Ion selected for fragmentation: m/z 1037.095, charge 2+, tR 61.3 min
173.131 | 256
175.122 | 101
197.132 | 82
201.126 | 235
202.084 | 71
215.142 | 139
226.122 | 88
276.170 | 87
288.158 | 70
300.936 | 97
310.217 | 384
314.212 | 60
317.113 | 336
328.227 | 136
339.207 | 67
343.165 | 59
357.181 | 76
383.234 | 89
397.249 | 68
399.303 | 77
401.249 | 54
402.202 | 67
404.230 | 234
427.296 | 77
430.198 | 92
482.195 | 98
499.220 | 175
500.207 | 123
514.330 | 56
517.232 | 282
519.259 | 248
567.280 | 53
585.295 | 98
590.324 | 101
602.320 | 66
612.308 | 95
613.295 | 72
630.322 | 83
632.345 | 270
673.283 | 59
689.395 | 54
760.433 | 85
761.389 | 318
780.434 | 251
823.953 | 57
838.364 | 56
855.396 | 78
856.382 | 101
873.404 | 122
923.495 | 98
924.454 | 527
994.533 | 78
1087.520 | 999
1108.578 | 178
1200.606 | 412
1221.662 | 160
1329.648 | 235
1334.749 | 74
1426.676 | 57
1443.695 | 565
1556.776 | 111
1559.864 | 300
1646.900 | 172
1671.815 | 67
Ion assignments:
590.32,y_6
689.40,y_7
760.43,y_8
923.50,y_9
994.53,y_10
1108.58,y_11
1221.66,y_12
1334.75,y_13
1559.86,y_15
780.43,y_15^2+
1646.90,y_16
823.95,y_16^2+
215.14,b_2
328.23,b_3
427.30,b_4
514.33,b_5
201.13,y_2-NH3
197.13,b_2-H2O
310.22,b_3-H2O
399.30,a_4
314.21,int TLV
339.21,int PQL
397.25,int LVSP
Best hit: ITLVSPQLLNAYAVAETAAK (high, 99%)
Calculated mass: 2072.1518 Da
Intensity explained: 29%
Bond coverage: 12 of 19
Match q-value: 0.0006
Specificity: one end was not made by the enzyme
Order not shown by the fragments: I1-T2, P6-Q7, A15-K20

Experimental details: Sample details: material: bacterial cells; medium: meat simulation medium; time: exponential growth phase. The sample was digested using trypsin. Data were collected with HCD fragmentation on Q Exactive HF-X.